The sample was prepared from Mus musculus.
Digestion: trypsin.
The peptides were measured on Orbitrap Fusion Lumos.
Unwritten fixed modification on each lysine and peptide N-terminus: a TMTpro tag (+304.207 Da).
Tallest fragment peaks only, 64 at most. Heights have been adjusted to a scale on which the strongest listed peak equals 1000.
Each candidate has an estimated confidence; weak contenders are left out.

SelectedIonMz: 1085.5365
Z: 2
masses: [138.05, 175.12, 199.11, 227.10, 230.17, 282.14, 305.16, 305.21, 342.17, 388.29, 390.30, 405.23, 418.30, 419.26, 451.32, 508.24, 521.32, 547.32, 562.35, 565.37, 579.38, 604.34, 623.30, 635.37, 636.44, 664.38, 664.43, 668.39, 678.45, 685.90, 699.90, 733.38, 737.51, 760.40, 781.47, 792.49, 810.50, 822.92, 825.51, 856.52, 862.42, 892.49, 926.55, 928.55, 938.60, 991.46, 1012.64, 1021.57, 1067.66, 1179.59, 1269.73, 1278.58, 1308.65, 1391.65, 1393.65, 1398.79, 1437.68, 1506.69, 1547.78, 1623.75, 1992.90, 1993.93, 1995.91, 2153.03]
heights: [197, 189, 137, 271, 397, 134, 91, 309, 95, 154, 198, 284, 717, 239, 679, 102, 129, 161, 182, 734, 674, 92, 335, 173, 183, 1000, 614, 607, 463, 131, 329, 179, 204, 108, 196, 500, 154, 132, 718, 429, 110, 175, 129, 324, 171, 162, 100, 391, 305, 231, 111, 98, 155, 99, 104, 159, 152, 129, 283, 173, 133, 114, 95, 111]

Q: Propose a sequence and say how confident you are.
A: NQGEEEGTEIDTLQFR (99%)

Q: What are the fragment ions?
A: y1 +R 175.12, y5 664.38, y7 +ID 892.49, y10 +GTE 1179.59, y11 +E 1308.65, y12 +E 1437.68, y14 +GE 1623.75, b1 +N 419.26, b2 +Q 547.32, b3 +G 604.34, b4 +E 733.38, b5 +E 862.42, b6 +E 991.46, b9 +GTE 1278.58, b10 +I 1391.65, b11 +D 1506.69, b15 1995.91, y2-NH3 305.16, cleaved tag 305.21

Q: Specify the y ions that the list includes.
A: y1, y5, y7, y10, y11, y12 and y14.